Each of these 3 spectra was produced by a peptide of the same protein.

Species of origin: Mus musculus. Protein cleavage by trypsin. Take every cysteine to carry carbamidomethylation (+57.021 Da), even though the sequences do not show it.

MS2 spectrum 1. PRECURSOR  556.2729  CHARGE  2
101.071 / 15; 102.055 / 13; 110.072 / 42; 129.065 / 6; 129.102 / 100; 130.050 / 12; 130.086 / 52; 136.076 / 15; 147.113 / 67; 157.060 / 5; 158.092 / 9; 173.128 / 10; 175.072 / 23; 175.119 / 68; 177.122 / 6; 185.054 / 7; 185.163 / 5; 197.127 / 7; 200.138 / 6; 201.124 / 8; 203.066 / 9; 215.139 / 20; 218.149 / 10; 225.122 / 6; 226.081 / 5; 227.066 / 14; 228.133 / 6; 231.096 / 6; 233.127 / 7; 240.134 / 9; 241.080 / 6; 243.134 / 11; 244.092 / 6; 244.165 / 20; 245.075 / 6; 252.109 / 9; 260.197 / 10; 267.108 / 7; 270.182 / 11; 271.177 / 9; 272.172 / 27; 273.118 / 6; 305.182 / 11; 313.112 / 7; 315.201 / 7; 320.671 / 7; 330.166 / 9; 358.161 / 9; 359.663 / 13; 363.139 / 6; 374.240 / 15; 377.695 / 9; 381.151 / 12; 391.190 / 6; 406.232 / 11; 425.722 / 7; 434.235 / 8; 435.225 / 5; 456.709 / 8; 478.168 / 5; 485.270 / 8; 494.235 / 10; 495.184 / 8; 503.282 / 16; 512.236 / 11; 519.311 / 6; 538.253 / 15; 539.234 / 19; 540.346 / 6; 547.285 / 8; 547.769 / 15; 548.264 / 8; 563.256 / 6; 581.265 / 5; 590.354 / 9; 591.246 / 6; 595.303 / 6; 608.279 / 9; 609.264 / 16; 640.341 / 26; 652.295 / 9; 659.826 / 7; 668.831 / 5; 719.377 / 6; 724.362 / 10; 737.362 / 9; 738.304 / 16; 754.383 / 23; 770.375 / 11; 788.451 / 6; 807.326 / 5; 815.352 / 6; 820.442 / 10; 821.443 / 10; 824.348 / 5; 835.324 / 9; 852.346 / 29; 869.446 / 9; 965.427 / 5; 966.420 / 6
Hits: {"(+27.99)-TDLNHENLK": "85%", "something unlisted": "15%"}
Annotated peaks: 102.055 -> a1, 110.072 -> immonium H, 129.102 -> y1-H2O, 130.050 -> b1, 130.086 -> y1-NH3, 147.113 -> y1, 227.066 -> b2-H2O, 245.075 -> b2, 260.197 -> y2, 320.671 -> y5²⁺, 330.166 -> a3, 358.161 -> b3, 363.139 -> internal-NHE-H2O, 374.240 -> y3, 377.695 -> y6²⁺, 381.151 -> internal-NHE, 425.722 -> y7-NH3²⁺, 434.235 -> y7²⁺, 485.270 -> y4-H2O, 494.235 -> internal-LNHE, 503.282 -> y4, 581.265 -> a5, 591.246 -> b5-H2O, 609.264 -> b5, 640.341 -> y5, 737.362 -> y6-NH3, 738.304 -> b6, 754.383 -> y6, 824.348 -> a7, 835.324 -> b7-NH3, 852.346 -> b7, 965.427 -> b8

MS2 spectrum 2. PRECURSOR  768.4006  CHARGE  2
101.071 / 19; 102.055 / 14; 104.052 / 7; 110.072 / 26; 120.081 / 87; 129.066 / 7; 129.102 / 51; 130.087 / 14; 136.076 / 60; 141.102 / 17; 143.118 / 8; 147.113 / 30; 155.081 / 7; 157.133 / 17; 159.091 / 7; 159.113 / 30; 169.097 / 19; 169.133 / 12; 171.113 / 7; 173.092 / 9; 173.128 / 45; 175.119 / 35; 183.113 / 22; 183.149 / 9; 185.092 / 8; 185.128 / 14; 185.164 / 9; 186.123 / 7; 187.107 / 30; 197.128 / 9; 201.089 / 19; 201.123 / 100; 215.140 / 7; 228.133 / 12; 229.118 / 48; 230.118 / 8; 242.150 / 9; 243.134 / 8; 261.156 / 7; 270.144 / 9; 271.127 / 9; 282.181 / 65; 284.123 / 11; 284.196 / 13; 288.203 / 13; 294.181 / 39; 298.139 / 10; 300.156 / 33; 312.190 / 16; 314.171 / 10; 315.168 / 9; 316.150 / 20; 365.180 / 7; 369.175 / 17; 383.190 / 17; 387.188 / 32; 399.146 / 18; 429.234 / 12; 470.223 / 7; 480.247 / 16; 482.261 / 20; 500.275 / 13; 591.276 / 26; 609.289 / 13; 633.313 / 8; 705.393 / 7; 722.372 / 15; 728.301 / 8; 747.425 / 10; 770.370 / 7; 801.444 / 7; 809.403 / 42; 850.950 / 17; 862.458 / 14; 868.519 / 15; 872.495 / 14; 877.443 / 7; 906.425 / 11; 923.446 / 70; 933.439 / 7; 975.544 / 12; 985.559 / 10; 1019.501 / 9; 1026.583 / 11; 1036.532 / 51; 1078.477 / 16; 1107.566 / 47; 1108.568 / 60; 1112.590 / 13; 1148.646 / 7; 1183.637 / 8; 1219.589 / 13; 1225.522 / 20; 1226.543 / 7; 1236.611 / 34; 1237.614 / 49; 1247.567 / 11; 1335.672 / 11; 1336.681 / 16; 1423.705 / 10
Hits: {"LSVEALNSLT(+27.99)GEFK": "90%"}
Annotated peaks: 102.055 -> immonium E, 120.081 -> immonium F, 129.102 -> y1-H2O, 130.087 -> y1-NH3, 147.113 -> y1, 157.133 -> internal-AL-CO, 159.113 -> internal-SV-CO, 169.097 -> internal-SV-H2O, 173.128 -> a2, 183.113 -> b2-H2O, 185.128 -> internal-AL, 187.107 -> internal-SV, 201.123 -> b2, 215.140 -> internal-LT(+27.99)-CO, 228.133 -> internal-LN, 229.118 -> internal-VE, 243.134 -> internal-LT(+27.99), 282.181 -> b3-H2O, 294.181 -> y2, 298.139 -> internal-SVE-H2O, 300.156 -> internal-VEA, 314.171 -> internal-EAL, 315.168 -> internal-LNS, 316.150 -> internal-SVE, 387.188 -> internal-SVEA, 429.234 -> b4, 480.247 -> y4, 482.261 -> b5-H2O, 500.275 -> b5, 591.276 -> y5-H2O, 609.289 -> y5, 722.372 -> y6, 809.403 -> y7, 906.425 -> y8-NH3, 923.446 -> y8, 1019.501 -> y9-NH3, 1036.532 -> y9, 1107.566 -> y10, 1108.568 -> y10 M+1, 1219.589 -> y11-NH3, 1236.611 -> y11, 1237.614 -> y11 M+1, 1335.672 -> y12, 1336.681 -> y12 M+1

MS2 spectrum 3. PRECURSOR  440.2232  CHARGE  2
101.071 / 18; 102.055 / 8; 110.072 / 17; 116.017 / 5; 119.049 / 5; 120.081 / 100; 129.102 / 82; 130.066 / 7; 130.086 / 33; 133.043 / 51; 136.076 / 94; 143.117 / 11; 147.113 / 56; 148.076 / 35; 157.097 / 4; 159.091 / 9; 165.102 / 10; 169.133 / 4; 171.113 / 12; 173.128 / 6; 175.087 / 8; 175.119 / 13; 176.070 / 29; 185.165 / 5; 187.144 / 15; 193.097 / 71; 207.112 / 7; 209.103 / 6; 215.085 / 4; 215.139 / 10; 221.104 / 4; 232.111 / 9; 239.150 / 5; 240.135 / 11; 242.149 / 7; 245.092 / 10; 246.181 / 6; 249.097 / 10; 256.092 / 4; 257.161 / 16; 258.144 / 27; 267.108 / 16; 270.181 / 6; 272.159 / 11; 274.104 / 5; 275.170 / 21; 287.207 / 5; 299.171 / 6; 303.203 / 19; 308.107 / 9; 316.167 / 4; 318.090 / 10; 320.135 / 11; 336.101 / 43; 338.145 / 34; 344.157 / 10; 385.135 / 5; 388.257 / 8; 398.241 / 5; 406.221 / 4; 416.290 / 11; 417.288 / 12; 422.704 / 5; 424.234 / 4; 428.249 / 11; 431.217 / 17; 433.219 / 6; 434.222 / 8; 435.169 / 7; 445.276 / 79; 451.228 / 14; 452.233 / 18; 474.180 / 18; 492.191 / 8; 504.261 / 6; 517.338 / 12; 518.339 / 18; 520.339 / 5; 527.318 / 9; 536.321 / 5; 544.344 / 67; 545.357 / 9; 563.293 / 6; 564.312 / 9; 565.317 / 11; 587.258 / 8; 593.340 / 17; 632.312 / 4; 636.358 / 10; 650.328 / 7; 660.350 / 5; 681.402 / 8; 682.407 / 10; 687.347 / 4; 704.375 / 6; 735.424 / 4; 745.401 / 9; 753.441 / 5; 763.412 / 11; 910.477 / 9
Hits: {"(+27.99)-FCVGLQK": "90%"}
Annotated peaks: 101.071 -> immonium Q, 120.081 -> immonium F, 129.102 -> y1-H2O, 130.086 -> y1-NH3, 133.043 -> immonium C(cam), 147.113 -> y1, 148.076 -> a1, 176.070 -> b1, 257.161 -> y2-H2O, 258.144 -> y2-NH3, 270.181 -> internal-VGL, 275.170 -> y2, 299.171 -> internal-GLQ, 308.107 -> a2, 318.090 -> b2-H2O, 336.101 -> b2, 388.257 -> y3, 398.241 -> internal-VGLQ, 428.249 -> y4-NH3, 431.217 -> parent-H2O²⁺, 435.169 -> b3, 445.276 -> y4, 474.180 -> b4-H2O, 492.191 -> b4, 527.318 -> y5-NH3, 544.344 -> y5, 587.258 -> b5-H2O, 687.347 -> y6-NH3, 704.375 -> y6

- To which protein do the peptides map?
  Creatine kinase M-type (Ckm, P07310).

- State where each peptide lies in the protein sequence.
  TDLNHENLK (108-116), LSVEALNSLTGEFK (157-170), FCVGLQK (253-259).

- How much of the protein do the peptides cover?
  30 of its 381 residues (8%).